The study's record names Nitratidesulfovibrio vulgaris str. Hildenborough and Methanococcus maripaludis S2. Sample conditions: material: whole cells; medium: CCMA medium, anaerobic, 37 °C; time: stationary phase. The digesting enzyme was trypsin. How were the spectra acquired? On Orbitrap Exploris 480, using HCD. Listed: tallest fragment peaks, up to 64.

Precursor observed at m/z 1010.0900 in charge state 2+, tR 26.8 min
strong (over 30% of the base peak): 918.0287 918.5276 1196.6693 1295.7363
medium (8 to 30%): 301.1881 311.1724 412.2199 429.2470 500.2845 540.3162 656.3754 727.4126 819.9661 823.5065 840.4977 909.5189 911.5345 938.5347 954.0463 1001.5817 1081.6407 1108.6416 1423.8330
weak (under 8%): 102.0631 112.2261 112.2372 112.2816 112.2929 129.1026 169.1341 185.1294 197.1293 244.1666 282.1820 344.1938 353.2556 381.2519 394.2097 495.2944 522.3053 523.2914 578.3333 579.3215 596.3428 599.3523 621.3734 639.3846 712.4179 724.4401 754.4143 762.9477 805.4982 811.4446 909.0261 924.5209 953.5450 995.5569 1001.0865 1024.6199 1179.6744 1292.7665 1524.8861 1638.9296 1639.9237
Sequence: LAPVNTKVDGIAIAGVAQGPK [0.99]
Modifications: none | Formula: C90H155N25O27 | Monoisotopic mass: 2018.1524 Da | Error: +6.4 ppm | Share of listed intensity explained: 94% | Bonds covered: 19 of 20 | Organism: Methanococcus maripaludis | Stretches of unproven order: P20-K21
Annotated peaks: 244.1666 = y2, 301.1881 = y3, 429.2470 = y4, 500.2845 = y5, 599.3523 = y6, 656.3754 = y7, 727.4126 = y8, 840.4977 = y9, 911.5345 = y10, 1024.6199 = y11, 1081.6407 = y12, 1196.6693 = y13, 1295.7363 = y14, 1423.8330 = y15, 712.4179 = y15 2+, 1524.8861 = y16, 762.9477 = y16 2+, 1638.9296 = y17, 819.9661 = y17 2+, 918.0287 = y19 2+, 953.5450 = y20 2+, 185.1294 = b2, 282.1820 = b3, 381.2519 = b4, 495.2944 = b5, 596.3428 = b6, 724.4401 = b7, 823.5065 = b8, 938.5347 = b9, 995.5569 = b10, 1108.6416 = b11, 1179.6744 = b12, 1292.7665 = b13, 129.1026 = y1-H2O, 412.2199 = y4-NH3, 811.4446 = y17-NH3 2+, 909.0261 = y19-H2O 2+, 909.5189 = y19-NH3 2+, 578.3333 = b6-H2O, 579.3215 = b6-NH3, 805.4982 = b8-H2O, 353.2556 = a4, 1001.0865 = precursor-H2O 2+, 1001.5817 = precursor-NH3 2+, 169.1341 = int(PV-CO), 197.1293 = int(PV), 311.1724 = int(PVN), 344.1938 = int(NTK), 540.3162 = int(PVNTK), 639.3846 = int(PVNTKV), 918.5276 = y19 2+ isotope, 954.0463 = y20 2+ isotope, 1639.9237 = y17 isotope